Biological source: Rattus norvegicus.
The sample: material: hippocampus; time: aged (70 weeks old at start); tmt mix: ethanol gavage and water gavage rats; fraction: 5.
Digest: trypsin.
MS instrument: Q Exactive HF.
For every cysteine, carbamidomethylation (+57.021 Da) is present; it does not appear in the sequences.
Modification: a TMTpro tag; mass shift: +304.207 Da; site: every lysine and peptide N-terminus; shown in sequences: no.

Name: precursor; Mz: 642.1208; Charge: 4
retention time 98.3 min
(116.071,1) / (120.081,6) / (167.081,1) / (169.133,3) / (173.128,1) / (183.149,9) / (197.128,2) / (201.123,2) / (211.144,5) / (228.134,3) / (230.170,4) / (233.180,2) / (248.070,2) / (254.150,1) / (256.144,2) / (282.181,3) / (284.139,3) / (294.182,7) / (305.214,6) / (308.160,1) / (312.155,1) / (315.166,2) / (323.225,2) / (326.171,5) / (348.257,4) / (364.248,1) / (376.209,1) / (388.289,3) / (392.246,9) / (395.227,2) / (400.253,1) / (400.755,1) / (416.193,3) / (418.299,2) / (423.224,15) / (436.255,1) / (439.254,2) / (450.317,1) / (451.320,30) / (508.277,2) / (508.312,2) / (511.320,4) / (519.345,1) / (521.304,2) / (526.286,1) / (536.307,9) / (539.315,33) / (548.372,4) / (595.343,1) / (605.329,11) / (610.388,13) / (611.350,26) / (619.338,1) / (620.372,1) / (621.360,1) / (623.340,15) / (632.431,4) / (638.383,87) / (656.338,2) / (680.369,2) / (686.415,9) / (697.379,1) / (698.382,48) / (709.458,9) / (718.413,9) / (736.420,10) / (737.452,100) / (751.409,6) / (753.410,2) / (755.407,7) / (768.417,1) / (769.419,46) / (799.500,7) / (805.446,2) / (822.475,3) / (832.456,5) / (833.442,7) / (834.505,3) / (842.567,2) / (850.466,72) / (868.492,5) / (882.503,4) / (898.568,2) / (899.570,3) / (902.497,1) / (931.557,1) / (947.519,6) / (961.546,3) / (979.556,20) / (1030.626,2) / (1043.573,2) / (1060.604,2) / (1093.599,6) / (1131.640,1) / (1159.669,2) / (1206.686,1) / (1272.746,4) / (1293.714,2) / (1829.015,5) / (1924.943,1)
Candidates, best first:
#1 SFVVPPVELSINPLASCK - 99%
Formula: C105[13C]14H195N23[15N]4O32S
Precursor mass error: +0.3 ppm
Explained intensity: 71%
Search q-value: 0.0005
Neutral mass: 2564.454 Da
Annotated peaks: imm(F) = 120.08, internal-VP-CO = 169.13, internal-LS-CO = 173.13, internal-PL-CO = 183.15, internal-VP = 197.13, internal-LS = 201.12, internal-PL = 211.14, internal-IN = 228.13, internal-SC = 248.07, internal-PLA = 282.18, internal-VPP = 294.18, whole tag = 305.21, internal-PVE-H2O = 308.16, internal-SIN = 315.17, internal-PVE = 326.17, a1 = 364.25, y4-H2O++ = 376.21, b1 = 392.25, internal-PPVE = 423.22, internal-PVEL = 439.25, y1 = 451.32, a2 = 511.32, b2-H2O = 521.30, internal-PVELS = 526.29, internal-PPVEL = 536.31, b2 = 539.32, a3 = 610.39, y2 = 611.35, b3-H2O = 620.37, internal-PPVELS = 623.34, b3 = 638.38, y3-H2O = 680.37, y3 = 698.38, a4 = 709.46, b4 = 737.45, y4-H2O = 751.41, y4 = 769.42, b5 = 834.51, y5 = 882.50, b6 = 931.56, y6-H2O = 961.55, y6 = 979.56, b7 = 1030.63, y7 = 1093.60, b8 = 1159.67, y8 = 1206.69, b9 = 1272.75, y9 = 1293.71, y14 = 1829.02